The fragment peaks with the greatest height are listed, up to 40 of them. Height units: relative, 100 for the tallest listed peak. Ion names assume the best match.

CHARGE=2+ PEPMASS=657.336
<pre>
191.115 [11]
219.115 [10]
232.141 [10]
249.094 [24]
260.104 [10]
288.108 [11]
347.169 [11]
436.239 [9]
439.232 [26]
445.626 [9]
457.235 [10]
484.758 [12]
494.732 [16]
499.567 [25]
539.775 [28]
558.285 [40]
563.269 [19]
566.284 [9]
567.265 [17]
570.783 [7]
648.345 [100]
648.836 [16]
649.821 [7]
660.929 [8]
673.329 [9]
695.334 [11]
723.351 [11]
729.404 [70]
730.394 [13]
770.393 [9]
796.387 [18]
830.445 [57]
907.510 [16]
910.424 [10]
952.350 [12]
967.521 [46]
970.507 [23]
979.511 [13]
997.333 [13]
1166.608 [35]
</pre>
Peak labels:
232.141	y2
729.404	y8
830.445	y9
967.521	y10
1166.608	y12
219.115	b2
347.169	b3
539.775	y11-NH3 2+
567.265	b5-H2O
695.334	b7-H2O
191.115	a2
648.345	p-H2O 2+
648.836	p-NH3 2+
Likeliest peptide: FAQHTGANAIAGR (0.99)
Order taken from the database: G6-A11, G12-R13

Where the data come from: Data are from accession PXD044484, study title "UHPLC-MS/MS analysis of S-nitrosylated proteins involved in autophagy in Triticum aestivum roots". The specimen is from Triticum aestivum. Protease for the digest: trypsin. What were the spectra measured on? timsTOF Pro 2.